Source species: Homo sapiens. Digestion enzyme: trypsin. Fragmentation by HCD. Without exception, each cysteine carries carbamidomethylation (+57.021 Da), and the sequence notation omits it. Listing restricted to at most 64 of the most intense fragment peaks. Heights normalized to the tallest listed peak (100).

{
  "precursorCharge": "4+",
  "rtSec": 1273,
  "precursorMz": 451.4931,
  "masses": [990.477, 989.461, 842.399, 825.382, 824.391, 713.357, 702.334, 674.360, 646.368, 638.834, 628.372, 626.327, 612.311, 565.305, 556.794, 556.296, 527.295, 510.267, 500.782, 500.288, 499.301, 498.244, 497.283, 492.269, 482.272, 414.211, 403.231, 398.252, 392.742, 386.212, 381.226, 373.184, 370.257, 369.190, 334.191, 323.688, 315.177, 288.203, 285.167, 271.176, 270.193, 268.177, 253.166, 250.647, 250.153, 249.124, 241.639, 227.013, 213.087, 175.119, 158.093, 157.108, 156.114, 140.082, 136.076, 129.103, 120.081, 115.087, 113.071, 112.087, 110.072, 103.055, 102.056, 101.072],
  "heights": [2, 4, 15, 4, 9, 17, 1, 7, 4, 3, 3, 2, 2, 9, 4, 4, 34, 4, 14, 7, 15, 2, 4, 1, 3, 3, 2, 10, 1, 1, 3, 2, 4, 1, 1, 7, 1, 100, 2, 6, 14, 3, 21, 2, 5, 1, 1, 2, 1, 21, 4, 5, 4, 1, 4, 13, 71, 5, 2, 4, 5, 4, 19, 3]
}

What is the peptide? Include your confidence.
LRQEFESERKPDLR (prob. 0.99)

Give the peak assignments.
ion	m/z
y1	175.12
y2	288.20
y3	403.23
y4	500.29
y4^2	250.65
y5	628.37
y6^2	392.74
y8^2	500.78
y8^3	334.19
y9^2	565.31
y10^2	638.83
b2	270.19
b3	398.25
b4	527.30
b5	674.36
y1-18	157.11
y1-17	158.09
y2-17	271.18
y4-18	482.27
y4-18^2	241.64
y8-17^2	492.27
y9-18^2	556.30
y9-17^2	556.79
b2-17	253.17
b3-17	381.23
b4-17	510.27
a3	370.26
a4	499.30
a5	646.37
int. PD	213.09
int. RQ	285.17
int. SER	373.18
int. RQE	414.21
int. RKPD	497.28
immonium Q	101.07
immonium E	102.06
immonium R-17	112.09
immonium F	120.08

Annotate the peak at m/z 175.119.
That's y1 at m/z 175.119, in other words the last residue (R), charge 1+.

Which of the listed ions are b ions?
b2, b3, b4 and b5.

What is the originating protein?
Rho GTPase-activating protein 30 (ARHGAP30, Q7Z6I6), residues 66 to 79.

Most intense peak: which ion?
Ion: y2. m/z: 288.203. Corresponds to the last 2 residues (LR), charge 1+.